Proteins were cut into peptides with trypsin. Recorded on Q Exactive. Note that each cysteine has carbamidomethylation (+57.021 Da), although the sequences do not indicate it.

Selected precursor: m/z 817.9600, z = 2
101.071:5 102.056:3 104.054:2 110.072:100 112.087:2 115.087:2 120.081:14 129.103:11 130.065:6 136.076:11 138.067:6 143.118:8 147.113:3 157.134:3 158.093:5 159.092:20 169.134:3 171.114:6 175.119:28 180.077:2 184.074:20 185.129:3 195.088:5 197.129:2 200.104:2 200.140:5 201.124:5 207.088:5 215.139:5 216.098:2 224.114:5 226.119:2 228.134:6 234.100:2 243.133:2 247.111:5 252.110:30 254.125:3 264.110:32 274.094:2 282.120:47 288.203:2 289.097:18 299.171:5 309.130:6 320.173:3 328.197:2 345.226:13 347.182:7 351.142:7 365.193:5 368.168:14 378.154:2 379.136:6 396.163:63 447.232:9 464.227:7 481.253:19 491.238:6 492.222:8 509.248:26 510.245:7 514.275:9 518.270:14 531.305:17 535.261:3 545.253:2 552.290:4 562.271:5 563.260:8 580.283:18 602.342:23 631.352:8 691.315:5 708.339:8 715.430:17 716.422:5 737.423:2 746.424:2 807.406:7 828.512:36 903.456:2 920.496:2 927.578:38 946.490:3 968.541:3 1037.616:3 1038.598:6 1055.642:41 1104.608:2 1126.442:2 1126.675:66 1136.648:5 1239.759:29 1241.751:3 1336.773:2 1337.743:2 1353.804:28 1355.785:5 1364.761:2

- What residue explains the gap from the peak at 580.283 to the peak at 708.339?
  Observed 128.056, residue mass 128.059, matched to glutamine (Q).

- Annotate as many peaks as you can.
  y1 175.12, y2 288.20, y3 345.23, y4 531.31, y5 602.34, y6 715.43, y7 828.51, y8 927.58, y9 1055.64, y10 1126.68, y11 1239.76, y12 1353.80, b3 282.12, b4 396.16, b5 509.25, b6 580.28, b7 708.34, b8 807.41, b9 920.50, b11 1104.61, y1-NH3 158.09, y3-NH3 328.20, y4-NH3 514.28, y12-NH3 1336.77, y13-NH3²⁺ 737.42, b3-H2O 264.11, b4-H2O 378.15, b4-NH3 379.14, b5-H2O 491.24, b5-NH3 492.22, b6-H2O 562.27, b6-NH3 563.26, b7-NH3 691.32, a3 254.13, a4 368.17, a5 481.25, a6 552.29, GL-CO internal 143.12, LA-CO internal 157.13, GL internal 171.11, LA internal 185.13, GH internal 195.09, AQ internal 200.10, NL-CO internal 200.14, HN-CO internal 224.11, NL internal 228.13, HN internal 252.11, NLA internal 299.17, GHN internal 309.13, HNL internal 365.19, imm(Q) 101.07, imm(H) 110.07, imm(R-NH3) 112.09, imm(W) 159.09

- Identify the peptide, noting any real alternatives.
  SGHNLAQVLLAWGLR
Estimated confidence: 0.99

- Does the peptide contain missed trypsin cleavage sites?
  There are none.

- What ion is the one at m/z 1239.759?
  At m/z 1239.759 the ion is y11, which denotes the last 11 residues (LAQVLLAWGLR), charge 1+.

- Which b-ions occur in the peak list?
  b3, b4, b5, b6, b7, b8, b9 and b11.

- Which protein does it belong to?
  Gld1 (gcy-1, Q7S3U4), residues 251 to 265.